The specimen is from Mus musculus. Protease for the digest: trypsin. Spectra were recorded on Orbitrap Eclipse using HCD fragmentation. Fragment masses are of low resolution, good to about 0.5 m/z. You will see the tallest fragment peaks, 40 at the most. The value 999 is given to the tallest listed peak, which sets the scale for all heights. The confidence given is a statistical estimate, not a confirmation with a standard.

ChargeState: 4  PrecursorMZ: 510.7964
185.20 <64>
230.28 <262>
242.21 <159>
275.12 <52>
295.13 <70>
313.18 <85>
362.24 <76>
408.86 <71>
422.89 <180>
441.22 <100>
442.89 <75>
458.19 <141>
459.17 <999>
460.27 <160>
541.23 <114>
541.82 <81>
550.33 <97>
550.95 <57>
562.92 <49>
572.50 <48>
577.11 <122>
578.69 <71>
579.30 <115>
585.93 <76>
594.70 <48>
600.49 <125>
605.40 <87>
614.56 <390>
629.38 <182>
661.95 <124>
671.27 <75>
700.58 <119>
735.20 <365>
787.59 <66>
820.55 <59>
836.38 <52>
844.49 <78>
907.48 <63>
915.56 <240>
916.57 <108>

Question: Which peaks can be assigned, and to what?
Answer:
275.12  y2
362.24  y3
459.17  y4
230.28  y4^2+
572.50  y5
629.38  y6
700.58  y7
787.59  y8
442.89  y9^2+
600.49  y18^3+
242.21  b2
579.30  b11^2+
735.20  b15^2+
441.22  y4-18
661.95  b13-18^2+
460.27  y4 isotope

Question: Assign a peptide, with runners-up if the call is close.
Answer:
#1 LKPPTLIHGQAPSAGLPSQK - firm, 99%

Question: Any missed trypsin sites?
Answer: Missed sites: 0.

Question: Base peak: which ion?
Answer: m/z 459.17 = y4; the last 4 residues (PSQK), charge 1+.